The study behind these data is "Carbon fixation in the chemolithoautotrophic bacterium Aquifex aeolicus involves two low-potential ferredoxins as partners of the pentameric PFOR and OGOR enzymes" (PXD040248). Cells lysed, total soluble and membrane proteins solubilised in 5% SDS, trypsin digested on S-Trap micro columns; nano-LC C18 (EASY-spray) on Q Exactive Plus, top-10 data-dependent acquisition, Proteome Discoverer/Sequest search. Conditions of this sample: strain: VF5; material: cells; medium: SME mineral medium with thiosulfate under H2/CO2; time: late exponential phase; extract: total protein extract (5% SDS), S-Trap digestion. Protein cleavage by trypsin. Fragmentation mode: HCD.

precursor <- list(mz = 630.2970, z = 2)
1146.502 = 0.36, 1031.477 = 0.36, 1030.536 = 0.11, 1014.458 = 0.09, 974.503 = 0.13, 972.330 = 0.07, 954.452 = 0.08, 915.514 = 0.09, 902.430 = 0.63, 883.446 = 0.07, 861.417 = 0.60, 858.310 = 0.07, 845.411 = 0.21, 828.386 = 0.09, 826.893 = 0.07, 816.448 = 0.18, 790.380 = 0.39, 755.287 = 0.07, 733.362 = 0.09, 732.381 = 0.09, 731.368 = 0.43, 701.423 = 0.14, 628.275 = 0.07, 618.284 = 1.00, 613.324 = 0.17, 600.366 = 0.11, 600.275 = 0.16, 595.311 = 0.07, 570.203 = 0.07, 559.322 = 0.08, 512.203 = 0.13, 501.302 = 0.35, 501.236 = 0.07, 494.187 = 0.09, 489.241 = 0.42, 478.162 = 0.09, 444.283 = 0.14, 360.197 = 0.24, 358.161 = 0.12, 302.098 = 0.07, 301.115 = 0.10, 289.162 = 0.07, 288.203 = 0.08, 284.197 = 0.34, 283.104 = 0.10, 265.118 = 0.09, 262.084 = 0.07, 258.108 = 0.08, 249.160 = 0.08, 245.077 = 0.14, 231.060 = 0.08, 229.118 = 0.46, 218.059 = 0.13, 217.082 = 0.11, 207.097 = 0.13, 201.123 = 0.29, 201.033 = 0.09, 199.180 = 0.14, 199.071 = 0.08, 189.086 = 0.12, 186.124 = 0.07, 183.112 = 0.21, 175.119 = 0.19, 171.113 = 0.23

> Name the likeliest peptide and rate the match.
1. LDEGNIEEANR | almost certain

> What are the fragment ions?
y1 at 175.12; y2 at 289.16; y3 at 360.20; y4 at 489.24; y5 at 618.28; y6 at 731.37; y7 at 845.41; y8 at 902.43; y9 at 1031.48; y10 at 1146.50; b2 at 229.12; b3 at 358.16; y5-H2O at 600.28; y7-NH3 at 828.39; b5-NH3 at 512.20; a2 at 201.12; internal-DE-CO at 217.08; internal-DE at 245.08; internal-EGN-H2O at 283.10; internal-EGN at 301.12; internal-DEG at 302.10

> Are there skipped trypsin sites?
Zero missed sites.

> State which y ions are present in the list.
y1, y2, y3, y4, y5, y6, y7, y8, y9 and y10.

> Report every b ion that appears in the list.
b2 and b3.

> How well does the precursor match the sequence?
Theoretical m/z 630.2968; mass error +0.4 ppm.